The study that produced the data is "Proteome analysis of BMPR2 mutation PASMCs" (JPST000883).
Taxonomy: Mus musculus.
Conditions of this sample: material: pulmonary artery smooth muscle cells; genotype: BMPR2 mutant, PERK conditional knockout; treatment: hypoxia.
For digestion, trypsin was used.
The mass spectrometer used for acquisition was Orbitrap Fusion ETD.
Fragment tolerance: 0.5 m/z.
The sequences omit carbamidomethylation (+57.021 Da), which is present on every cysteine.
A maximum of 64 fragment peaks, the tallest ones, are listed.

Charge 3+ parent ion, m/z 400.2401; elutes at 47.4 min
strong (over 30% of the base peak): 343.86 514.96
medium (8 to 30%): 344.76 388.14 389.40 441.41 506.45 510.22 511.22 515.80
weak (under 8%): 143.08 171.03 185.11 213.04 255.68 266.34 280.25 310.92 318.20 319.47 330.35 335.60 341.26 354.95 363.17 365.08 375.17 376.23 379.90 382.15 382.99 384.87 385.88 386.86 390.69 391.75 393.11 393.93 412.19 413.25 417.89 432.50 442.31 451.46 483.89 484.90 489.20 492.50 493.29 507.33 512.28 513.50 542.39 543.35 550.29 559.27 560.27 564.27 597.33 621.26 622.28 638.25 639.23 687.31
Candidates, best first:
#1 LAALAAWQKAR, 60%
Assignments: 185.11 [b2]